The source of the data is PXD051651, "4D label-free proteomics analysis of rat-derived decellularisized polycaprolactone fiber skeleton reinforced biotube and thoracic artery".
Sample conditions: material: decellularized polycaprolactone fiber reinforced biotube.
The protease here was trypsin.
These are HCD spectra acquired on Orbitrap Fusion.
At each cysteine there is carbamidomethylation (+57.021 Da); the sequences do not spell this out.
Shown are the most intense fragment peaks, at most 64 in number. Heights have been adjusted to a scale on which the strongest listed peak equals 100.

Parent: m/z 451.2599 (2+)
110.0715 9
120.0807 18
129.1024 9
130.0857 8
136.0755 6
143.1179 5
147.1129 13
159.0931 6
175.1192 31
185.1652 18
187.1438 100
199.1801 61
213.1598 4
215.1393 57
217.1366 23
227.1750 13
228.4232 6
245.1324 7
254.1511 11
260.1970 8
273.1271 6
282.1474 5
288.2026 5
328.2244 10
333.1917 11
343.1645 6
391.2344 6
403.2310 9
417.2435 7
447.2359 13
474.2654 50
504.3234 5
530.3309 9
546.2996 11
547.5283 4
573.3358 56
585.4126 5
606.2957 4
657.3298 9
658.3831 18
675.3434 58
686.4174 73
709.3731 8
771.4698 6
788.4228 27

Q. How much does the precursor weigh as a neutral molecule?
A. Using (m/z − 1.00728) × 2, the mass is 900.505 Da.

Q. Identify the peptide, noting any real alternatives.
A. LLEVNWK (0.95)

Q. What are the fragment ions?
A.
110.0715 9 n/a
120.0807 18 n/a
129.1024 9 y1-H2O
130.0857 8 y1-NH3
136.0755 6 n/a
143.1179 5 n/a
147.1129 13 y1
159.0931 6 immonium W
175.1192 31 n/a
185.1652 18 n/a
187.1438 100 n/a
199.1801 61 a2
213.1598 4 n/a
215.1393 57 n/a
217.1366 23 n/a
227.1750 13 b2
228.4232 6 n/a
245.1324 7 n/a
254.1511 11 n/a
260.1970 8 n/a
273.1271 6 n/a
282.1474 5 n/a
288.2026 5 n/a
328.2244 10 a3
333.1917 11 y2
343.1645 6 n/a
391.2344 6 n/a
403.2310 9 n/a
417.2435 7 n/a
447.2359 13 y3
474.2654 50 n/a
504.3234 5 n/a
530.3309 9 n/a
546.2996 11 y4
547.5283 4 n/a
573.3358 56 n/a
585.4126 5 n/a
606.2957 4 n/a
657.3298 9 y5-H2O
658.3831 18 n/a
675.3434 58 y5
686.4174 73 n/a
709.3731 8 n/a
771.4698 6 n/a
788.4228 27 y6